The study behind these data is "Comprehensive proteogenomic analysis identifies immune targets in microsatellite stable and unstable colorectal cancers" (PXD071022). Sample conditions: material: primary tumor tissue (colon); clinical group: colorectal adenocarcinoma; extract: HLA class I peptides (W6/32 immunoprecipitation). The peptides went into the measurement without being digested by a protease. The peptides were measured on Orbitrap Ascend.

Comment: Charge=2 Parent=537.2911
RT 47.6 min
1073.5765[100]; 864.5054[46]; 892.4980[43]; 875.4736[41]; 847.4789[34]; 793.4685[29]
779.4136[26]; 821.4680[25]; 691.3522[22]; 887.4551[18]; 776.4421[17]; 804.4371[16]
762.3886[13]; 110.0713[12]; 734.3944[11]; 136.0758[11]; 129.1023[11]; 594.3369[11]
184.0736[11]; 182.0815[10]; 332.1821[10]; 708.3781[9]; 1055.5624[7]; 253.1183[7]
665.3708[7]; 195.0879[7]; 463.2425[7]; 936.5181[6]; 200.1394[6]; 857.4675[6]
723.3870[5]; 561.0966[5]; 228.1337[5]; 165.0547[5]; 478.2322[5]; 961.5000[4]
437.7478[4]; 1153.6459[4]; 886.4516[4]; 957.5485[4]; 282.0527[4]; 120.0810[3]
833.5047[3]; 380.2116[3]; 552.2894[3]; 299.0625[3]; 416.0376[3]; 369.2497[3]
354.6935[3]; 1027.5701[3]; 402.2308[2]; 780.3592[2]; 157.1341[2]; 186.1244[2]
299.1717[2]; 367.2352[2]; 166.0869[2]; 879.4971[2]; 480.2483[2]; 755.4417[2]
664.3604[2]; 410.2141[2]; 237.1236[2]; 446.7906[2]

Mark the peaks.
y1 +Y (182.0815), y2 +A (253.1183), y4 +NL (480.2483), y6 +AL (664.3604), y8 +SK (879.4971), y9 +G (936.5181), b2 +HG (195.0879), b4 +SK (410.2141), b6 +AL (594.3369), b7 +N (708.3781), b7(2+) (354.6935), b8 +L (821.4680), b9 +A (892.4980), b5-18 (463.2425), b7-17 (691.3522), b8-17 (804.4371), b8-18(2+) (402.2308), b9-17 (875.4736), b9-18(2+) (437.7478), a8 (793.4685), a9 (864.5054), parent (1073.5765), internal-ALN (299.1717), immonium H (110.0713), immonium Y (136.0758)

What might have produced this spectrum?
HGSKALNLAY
Chance of being right: 99%
Also possible: none close

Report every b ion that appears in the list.
b2, b4, b6, b7, b8 and b9.

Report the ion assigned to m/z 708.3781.
The identity of the m/z 708.3781 peak is b7: the first 7 residues (HGSKALN), charge 1+.

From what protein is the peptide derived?
Cytoplasmic FMR1-interacting protein 1 (CYFIP1, Q7L576), residues 889 to 898.